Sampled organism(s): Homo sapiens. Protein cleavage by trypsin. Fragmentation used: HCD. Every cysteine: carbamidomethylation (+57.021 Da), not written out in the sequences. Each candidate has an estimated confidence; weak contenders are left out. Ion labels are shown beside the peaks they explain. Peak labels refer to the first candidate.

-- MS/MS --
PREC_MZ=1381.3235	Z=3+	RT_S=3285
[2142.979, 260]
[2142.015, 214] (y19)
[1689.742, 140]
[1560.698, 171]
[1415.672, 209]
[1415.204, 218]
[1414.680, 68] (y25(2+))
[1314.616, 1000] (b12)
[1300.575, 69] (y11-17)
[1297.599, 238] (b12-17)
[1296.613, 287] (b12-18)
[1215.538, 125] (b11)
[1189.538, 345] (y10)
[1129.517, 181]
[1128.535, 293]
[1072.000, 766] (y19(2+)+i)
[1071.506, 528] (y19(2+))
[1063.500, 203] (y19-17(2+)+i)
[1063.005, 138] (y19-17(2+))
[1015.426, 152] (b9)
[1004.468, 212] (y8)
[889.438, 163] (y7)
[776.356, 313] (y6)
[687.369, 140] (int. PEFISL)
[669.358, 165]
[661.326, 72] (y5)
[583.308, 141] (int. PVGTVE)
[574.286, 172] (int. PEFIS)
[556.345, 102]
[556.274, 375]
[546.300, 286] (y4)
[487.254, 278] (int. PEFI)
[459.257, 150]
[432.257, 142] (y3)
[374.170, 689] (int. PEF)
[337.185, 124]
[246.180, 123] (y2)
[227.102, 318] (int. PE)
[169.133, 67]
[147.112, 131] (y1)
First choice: DLDQDGDKQLSVPEFISLPVGTVENQQGQDIDDNWVK
Confidence: good, 90%
Modifications: none; Molecular formula: C179H277N47O66; Calculated monoisotopic mass: 4140.9764 Da; Precursor error: -6.7 ppm; Share of listed intensity explained: 75%; Bonds covered: 13 of 36; Source protein: 45 kDa calcium-binding protein (SDF4, Q9BRK5); Observed mass: 4140.949 Da